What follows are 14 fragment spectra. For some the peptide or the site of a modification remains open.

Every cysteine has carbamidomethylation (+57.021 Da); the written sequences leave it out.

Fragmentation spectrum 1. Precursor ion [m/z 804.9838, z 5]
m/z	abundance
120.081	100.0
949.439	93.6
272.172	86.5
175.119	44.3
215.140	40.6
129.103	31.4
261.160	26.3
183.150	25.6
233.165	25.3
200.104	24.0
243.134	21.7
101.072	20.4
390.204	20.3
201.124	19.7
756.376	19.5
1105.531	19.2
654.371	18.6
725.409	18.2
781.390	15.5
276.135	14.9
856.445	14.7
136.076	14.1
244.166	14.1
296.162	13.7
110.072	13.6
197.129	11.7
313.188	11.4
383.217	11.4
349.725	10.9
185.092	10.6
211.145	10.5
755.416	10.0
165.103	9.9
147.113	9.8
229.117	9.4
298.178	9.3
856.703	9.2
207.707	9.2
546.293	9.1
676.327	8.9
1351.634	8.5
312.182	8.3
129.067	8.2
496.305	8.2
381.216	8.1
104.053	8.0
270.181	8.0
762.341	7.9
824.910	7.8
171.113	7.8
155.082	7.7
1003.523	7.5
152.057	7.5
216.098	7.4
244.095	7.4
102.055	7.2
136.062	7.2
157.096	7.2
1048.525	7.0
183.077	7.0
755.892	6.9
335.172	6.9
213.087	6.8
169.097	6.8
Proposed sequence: none found

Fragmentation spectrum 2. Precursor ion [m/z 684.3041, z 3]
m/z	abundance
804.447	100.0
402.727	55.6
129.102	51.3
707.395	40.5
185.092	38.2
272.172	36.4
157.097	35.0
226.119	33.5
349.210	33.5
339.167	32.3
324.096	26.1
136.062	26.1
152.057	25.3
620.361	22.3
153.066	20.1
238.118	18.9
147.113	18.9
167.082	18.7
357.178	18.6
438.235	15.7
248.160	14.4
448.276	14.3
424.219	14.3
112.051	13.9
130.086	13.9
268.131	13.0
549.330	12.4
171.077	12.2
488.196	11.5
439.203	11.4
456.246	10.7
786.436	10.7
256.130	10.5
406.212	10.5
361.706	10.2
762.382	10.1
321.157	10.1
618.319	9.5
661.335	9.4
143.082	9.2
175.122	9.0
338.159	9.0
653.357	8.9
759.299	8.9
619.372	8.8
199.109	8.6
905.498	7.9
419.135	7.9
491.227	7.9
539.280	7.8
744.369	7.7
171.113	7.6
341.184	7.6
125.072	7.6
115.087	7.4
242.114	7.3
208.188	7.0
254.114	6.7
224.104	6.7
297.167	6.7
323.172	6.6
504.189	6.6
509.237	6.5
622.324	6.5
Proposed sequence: GVS(ph)PTPSATS(ph)TTPSATVTTK
Confidence: long shot, 30%
Close rivals: GVS(ph)PTPS(ph)ATSTTPSATVTTK, long shot, 25%; GVS(ph)PTPSAT(ph)STTPSATVTTK, long shot, 15%; GVS(ph)PT(ph)PSATSTTPSATVTTK, long shot, 10%
The doubt is over which residue is modified.
Fragment assignments, assuming the first:
a2	129.102
y1-NH3	130.086
y1	147.113
b2	157.097
internal PS-H2O	167.082
internal PT-CO	171.113
internal PS	185.092
internal PT	199.109
b3-H3PO4	226.119
internal PSA-H2O	238.118
y2	248.160
internal PSA	256.130
b4-H3PO4	323.172
b3	324.096
y3	349.210
internal TPSA	357.178
y8^2	402.727
b5-H3PO4	424.219
y4	448.276
internal PSATV	456.246
b5-H2O	504.189
y5	549.330
y6	620.361
y7	707.395
y8-H2O	786.436
y8	804.447
y9	905.498

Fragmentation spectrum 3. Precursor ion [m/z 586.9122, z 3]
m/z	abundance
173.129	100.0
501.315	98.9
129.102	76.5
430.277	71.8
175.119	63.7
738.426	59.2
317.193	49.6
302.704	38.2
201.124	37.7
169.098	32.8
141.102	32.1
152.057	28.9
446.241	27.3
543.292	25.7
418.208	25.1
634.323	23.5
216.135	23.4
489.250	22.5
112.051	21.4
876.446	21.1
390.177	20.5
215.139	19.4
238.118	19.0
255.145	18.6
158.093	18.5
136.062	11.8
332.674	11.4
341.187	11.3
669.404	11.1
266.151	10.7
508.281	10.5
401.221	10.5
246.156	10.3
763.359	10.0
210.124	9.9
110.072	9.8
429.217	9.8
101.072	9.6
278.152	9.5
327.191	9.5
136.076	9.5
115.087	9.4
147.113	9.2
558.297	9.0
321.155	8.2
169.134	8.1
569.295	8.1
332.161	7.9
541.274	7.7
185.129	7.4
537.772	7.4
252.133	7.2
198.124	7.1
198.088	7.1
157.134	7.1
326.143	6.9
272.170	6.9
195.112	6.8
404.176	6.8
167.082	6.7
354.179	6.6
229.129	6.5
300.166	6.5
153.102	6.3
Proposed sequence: SKS(ph)QQS(ph)VSS(ph)VAIAAR
Confidence: long shot, 35%
Close rivals: SKS(ph)QQSVS(ph)S(ph)VAIAAR, long shot, 15%; SKSQQS(ph)VS(ph)S(ph)VAIAAR, long shot, 15%; SKS(ph)QQS(ph)VS(ph)SVAIAAR, long shot, 15%
The doubt is over which residue is modified.
Fragment assignments, assuming the first:
immonium Q	101.072
y1-NH3	158.093
y1	175.119
b2-H2O	198.124
b2	216.135
y2-NH3	229.129
y2	246.156
y3-NH3	300.166
y3	317.193
b7-H3PO4^2	404.176
y4	430.277
y5	501.315
b5-H3PO4	541.274
y7-H3PO4	669.404

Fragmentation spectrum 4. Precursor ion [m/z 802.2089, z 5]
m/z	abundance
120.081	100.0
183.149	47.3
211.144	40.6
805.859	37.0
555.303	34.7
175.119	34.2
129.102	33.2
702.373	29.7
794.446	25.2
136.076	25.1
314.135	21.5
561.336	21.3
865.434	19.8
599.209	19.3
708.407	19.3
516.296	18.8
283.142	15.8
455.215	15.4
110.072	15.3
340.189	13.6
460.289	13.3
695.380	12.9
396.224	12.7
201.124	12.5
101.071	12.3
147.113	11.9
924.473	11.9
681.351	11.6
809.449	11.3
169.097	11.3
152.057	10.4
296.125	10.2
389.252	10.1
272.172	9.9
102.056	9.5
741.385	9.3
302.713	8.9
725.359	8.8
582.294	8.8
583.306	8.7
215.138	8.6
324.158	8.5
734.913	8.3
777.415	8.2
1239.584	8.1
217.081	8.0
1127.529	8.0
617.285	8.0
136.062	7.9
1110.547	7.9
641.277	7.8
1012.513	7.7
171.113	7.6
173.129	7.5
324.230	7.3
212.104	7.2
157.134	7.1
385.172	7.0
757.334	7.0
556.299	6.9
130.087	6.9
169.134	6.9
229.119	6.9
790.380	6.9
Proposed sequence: unassigned

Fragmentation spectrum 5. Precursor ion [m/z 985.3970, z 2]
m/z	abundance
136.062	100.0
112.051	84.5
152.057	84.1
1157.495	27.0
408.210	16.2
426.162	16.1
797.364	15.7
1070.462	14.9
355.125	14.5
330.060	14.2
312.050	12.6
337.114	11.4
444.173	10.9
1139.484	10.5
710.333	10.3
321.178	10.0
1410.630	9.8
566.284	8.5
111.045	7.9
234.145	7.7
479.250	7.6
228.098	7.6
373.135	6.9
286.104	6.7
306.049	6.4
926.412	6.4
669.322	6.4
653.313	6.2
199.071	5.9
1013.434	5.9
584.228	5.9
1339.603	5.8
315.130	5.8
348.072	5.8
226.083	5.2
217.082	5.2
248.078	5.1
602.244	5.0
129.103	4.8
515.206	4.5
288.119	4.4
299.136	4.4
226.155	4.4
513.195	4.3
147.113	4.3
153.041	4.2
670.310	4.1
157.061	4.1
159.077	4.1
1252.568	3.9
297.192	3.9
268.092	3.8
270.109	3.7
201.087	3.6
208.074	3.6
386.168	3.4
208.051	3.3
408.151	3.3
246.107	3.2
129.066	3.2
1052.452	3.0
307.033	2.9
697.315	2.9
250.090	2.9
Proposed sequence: ESSSAAS(ph)ISGSESGSSASSSK
Confidence: very likely, 95%
Modified residues: phosphorylation on S7
Fragment assignments:
y1-H2O	129.103
y1	147.113
b2-H2O	199.071
b2	217.082
internal SSA-H2O	228.098
y2	234.145
internal SSA	246.107
b3-H2O	286.104
y3	321.178
b4-H2O	373.135
y4	408.210
b5-H2O	444.173
y5	479.250
b6-H2O	515.206
y6	566.284
b7-H3PO4	602.244
y7	653.313
y15-H3PO4^2	670.310
y8	710.333
y9	797.364
y10	926.412
y11	1013.434
y12-H2O	1052.452
y12	1070.462
y13-H2O	1139.484
y13	1157.495
y14-H2O	1252.568
y15-H3PO4	1339.603
y16-H3PO4	1410.630

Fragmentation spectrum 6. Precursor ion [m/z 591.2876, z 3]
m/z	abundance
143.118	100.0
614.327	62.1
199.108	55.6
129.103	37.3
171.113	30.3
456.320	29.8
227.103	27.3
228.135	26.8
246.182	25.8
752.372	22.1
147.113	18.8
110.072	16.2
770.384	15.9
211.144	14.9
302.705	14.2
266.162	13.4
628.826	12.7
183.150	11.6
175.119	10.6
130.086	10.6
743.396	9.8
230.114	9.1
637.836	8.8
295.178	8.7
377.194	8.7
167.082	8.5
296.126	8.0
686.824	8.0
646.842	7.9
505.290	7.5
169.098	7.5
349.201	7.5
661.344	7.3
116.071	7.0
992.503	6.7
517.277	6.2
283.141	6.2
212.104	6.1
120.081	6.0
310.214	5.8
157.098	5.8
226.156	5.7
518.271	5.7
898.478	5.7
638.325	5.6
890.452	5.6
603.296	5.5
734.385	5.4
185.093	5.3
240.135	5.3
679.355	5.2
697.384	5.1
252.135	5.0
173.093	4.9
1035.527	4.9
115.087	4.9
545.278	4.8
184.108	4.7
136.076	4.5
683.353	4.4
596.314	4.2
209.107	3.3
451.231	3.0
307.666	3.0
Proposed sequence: AVGATPAAHKSS(ph)PPSASR
Confidence: very likely, 90%
Close rivals: AVGATPAAHKS(ph)SPPSASR, long shot, 10%
The doubt is over which residue is modified.
Modified residues: phosphorylation on S12
Fragment assignments, assuming the first:
immonium H	110.072
internal VG-CO	129.103
a2	143.118
internal VG	157.098
internal PS-H2O	167.082
internal PA	169.098
b2	171.113
internal AT	173.093
y1	175.119
internal PS	185.093
internal TP	199.108
internal AH	209.107
internal GAT-H2O	212.104
b3	228.135
internal GAT	230.114
internal PAA	240.135
internal HK	266.162
y6^2	307.666
internal PAAH	377.194
internal PAAHK	505.290
y5	517.277
y10-H3PO4^2	518.271
y6-H2O	596.314
y6	614.327
y13-H3PO4^2	637.836
y7-H3PO4	683.353
y13^2	686.824
y8-H3PO4	770.384
y9-H3PO4	898.478
y10-H3PO4	1035.527

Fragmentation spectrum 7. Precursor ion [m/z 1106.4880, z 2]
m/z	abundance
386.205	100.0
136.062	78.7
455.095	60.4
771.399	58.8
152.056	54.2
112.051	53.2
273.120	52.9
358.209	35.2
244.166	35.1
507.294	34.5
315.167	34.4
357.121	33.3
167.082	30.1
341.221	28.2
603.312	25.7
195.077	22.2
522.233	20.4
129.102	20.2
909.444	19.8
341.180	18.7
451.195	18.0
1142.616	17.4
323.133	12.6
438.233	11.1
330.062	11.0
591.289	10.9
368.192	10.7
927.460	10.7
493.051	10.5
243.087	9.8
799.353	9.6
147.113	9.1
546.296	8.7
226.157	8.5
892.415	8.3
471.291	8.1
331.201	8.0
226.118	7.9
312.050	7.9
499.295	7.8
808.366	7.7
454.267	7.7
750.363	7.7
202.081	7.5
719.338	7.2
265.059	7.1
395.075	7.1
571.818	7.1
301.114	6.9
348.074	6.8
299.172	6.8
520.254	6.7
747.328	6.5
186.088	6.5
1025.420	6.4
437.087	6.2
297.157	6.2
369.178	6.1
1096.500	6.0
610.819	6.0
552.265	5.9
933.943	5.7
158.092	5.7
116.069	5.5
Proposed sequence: ISNAIPS(ph)PQQASS(ph)PAGSQSPK
Confidence: likely, 70%
Close rivals: ISNAIPS(ph)PQQAS(ph)SPAGSQSPK, long shot, 25%
The doubt is over which residue is modified.
Fragment assignments, assuming the first:
y1-H2O	129.102
y1	147.113
internal PAG	226.118
y2-H2O	226.157
y2	244.166
internal SNA	273.120
b3-H2O	297.157
internal NAI	299.172
b3	315.167
y3	331.201
a4	358.209
b4-H2O	368.192
b4-NH3	369.178
b4	386.205
a5	471.291
b5	499.295
y5	546.296
y6	603.312
y8	771.399
y16-H3PO4^2	808.366
y10-H3PO4	927.460
y10	1025.420

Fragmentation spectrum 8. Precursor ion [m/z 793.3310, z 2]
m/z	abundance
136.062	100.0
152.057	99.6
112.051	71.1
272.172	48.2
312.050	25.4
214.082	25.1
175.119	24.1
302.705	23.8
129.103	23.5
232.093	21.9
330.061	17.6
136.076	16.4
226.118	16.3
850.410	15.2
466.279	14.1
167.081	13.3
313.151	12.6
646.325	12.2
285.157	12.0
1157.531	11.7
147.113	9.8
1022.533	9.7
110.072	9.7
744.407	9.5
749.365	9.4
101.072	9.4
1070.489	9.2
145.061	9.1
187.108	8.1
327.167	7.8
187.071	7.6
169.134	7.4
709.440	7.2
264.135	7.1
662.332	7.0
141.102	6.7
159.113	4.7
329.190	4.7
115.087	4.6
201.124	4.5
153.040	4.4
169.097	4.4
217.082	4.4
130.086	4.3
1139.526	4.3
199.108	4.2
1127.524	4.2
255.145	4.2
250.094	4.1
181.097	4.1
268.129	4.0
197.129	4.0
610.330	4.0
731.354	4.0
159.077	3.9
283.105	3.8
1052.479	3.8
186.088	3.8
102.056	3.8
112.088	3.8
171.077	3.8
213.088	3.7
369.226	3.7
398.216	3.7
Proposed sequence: SGSVSGYTSAYSS(ph)PR
Confidence: very likely, 85%
Close rivals: SGSVSGYTSAYS(ph)SPR, long shot, 10%
The doubt is over which residue is modified.
Modified residues: phosphorylation on S13
Fragment assignments, assuming the first:
immonium R-NH3	112.088
immonium Y	136.076
b2	145.061
y1	175.119
b3-H2O	214.082
b3	232.093
y2-NH3	255.145
y2	272.172
b4-H2O	313.151
y6-H3PO4	662.332
y7-H3PO4	749.365
y8-H3PO4	850.410
y10-H3PO4	1070.489
y11-H3PO4	1157.531

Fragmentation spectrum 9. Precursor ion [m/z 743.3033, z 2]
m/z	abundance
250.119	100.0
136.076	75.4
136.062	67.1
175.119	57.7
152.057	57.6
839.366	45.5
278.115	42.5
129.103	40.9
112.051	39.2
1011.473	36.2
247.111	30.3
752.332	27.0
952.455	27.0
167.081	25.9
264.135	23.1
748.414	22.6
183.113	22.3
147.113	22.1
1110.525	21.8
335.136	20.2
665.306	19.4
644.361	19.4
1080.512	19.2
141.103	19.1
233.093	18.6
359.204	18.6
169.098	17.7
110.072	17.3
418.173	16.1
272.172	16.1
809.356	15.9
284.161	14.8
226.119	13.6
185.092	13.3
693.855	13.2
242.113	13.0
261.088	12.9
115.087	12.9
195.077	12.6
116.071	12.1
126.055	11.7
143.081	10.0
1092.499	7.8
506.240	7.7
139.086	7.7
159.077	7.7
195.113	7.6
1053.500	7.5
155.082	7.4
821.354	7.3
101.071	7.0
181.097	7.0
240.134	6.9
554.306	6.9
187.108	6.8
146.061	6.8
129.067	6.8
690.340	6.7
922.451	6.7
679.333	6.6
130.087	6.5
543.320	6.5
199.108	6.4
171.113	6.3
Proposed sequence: NYGTLSSGGGYSS(ph)R
Confidence: toss-up, 55%
Close rivals: NYGTLSSGGGYS(ph)SR, long shot, 25%; NYGTLSS(ph)GGGYSSR, long shot, 15%
The doubt is over which residue is modified.
Fragment assignments, assuming the first:
immonium Y	136.076
y1	175.119
a2	250.119
b2-NH3	261.088
b2	278.115
b3	335.136
b4-H2O	418.173
y7-H3PO4	665.306
y8-H3PO4	752.332
y9-H3PO4	839.366
y10-H3PO4	952.455
y11-H3PO4	1053.500
y12-H3PO4	1110.525

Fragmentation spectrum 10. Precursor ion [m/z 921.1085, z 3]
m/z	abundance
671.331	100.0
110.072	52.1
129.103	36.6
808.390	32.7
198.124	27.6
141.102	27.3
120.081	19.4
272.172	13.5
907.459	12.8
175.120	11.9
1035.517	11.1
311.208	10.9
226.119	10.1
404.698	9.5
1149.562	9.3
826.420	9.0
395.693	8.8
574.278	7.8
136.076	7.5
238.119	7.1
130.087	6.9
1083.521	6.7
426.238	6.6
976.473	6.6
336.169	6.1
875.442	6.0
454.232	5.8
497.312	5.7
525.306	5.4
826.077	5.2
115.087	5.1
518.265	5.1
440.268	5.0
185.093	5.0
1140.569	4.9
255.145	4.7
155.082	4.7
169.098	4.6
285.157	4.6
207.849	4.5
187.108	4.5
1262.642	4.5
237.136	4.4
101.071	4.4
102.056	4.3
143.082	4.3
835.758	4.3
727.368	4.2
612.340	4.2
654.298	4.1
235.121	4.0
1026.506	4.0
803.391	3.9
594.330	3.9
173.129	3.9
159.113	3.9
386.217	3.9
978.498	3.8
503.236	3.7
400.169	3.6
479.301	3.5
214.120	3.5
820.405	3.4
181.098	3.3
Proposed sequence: none found

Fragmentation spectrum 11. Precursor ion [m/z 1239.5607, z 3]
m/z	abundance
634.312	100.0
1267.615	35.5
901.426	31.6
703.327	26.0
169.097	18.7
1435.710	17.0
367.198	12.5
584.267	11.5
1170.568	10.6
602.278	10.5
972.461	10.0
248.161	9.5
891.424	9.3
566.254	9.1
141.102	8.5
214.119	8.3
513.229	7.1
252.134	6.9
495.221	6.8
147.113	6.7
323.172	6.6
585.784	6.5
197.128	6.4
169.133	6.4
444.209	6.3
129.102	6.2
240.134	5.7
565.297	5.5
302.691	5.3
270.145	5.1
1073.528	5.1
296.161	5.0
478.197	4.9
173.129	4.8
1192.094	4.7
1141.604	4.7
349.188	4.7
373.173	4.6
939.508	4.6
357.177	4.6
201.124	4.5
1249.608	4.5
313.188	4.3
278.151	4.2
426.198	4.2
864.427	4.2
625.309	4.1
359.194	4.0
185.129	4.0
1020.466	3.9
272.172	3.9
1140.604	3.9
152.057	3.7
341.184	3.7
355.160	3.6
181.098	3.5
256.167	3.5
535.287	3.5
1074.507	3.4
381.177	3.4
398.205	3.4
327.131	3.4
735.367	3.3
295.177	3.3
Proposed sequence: no confident match

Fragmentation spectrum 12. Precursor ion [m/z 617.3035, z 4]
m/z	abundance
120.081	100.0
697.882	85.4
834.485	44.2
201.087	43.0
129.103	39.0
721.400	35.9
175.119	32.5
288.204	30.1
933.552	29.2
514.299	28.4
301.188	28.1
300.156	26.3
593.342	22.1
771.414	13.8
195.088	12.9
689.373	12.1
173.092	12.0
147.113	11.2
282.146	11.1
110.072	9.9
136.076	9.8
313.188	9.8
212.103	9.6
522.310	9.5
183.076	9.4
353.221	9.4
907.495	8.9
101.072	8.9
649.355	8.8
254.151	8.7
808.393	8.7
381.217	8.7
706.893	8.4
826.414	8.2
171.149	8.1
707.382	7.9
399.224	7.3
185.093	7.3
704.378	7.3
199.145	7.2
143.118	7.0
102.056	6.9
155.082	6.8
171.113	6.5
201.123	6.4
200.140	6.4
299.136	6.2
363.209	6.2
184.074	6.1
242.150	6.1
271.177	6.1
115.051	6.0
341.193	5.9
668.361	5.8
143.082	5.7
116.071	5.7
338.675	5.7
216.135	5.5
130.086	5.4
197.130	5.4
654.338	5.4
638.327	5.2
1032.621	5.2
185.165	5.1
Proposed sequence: no confident match

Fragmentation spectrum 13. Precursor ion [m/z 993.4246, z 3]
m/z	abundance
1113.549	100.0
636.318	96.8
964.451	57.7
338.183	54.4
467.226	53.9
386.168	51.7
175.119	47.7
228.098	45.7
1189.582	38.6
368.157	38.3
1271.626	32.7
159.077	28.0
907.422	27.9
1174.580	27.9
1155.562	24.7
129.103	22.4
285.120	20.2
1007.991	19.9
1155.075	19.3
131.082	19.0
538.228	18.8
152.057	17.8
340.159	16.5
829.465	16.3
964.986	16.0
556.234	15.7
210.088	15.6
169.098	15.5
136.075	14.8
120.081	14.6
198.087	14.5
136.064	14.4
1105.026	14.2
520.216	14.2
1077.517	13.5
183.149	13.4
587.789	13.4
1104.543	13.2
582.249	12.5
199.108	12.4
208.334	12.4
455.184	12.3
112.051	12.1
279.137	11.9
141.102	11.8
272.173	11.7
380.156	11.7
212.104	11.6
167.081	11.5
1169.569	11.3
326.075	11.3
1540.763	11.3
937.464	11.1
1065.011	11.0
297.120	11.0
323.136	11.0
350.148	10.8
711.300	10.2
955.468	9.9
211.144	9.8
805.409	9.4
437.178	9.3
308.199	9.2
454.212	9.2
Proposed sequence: no confident match

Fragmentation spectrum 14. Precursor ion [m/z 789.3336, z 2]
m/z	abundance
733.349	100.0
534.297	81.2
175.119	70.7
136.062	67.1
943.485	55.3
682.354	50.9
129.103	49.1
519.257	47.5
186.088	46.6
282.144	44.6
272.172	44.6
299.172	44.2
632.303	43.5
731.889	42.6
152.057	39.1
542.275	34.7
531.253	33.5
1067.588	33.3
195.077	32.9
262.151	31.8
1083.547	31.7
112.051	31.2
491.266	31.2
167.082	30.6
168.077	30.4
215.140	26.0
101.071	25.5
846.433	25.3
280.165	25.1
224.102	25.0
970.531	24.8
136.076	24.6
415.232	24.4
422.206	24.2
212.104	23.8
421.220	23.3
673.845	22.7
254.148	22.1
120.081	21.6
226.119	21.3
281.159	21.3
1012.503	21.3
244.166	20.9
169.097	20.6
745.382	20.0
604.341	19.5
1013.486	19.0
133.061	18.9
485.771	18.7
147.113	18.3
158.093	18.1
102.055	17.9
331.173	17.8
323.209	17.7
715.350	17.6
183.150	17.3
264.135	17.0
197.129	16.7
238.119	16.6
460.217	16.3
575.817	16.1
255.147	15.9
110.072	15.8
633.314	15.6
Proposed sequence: QGLAS(ph)PITTAES(ph)SR
Confidence: likely, 80%
Close rivals: QGLAS(ph)PITTAESS(ph)R, long shot, 20%
The doubt is over which residue is modified.
Fragment assignments, assuming the first:
a1	101.071
immonium E	102.055
a2	158.093
b2-H2O	168.077
y1	175.119
b2	186.088
y2	262.151
b3-H2O	281.159
b3-NH3	282.144
b3	299.172
y3-H3PO4	331.173
y4-H3PO4	460.217
y5-H3PO4	531.253
y6-H3PO4	632.303
y6-H3PO4 iso1	633.314
y7-H3PO4	733.349
y8-H3PO4	846.433
y9-H3PO4	943.485

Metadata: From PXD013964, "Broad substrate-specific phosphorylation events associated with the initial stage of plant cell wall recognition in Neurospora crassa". Origin (species): Neurospora crassa. Spectrometer: Q Exactive.